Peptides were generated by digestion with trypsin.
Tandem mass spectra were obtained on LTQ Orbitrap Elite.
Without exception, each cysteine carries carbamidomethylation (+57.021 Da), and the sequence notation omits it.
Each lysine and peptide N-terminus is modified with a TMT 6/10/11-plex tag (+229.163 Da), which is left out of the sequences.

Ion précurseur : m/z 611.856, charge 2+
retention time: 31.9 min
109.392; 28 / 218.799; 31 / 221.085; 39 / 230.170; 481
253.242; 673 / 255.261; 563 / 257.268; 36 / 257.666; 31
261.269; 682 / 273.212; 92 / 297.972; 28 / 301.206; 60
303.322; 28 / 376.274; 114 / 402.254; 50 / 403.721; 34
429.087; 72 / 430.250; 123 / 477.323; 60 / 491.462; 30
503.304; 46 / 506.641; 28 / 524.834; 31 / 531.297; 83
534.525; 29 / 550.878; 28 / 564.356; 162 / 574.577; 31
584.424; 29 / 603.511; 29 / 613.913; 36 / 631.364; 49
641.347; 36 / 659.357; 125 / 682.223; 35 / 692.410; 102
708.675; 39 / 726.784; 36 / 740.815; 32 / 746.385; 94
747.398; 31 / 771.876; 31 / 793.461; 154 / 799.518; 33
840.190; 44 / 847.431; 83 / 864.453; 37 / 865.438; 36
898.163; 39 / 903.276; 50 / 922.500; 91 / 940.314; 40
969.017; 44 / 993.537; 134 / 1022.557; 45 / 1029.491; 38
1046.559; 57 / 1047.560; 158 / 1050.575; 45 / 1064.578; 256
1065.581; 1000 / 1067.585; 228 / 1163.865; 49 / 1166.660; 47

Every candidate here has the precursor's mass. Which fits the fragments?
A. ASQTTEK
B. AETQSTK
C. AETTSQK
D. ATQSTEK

B fits best.

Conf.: almost certain
Fragment annotation: intact tag 230.170 | a1 273.212 | b1 301.206 | y1 376.274 | a2 402.254 | b2 430.250 | y2 477.323 | a3 503.304 | b3 531.297 | y3 564.356 | a4 631.364 | b4-H2O 641.347 | b4 659.357 | y4 692.410 | b5 746.385 | y5 793.461 | b6 847.431 | y6 922.500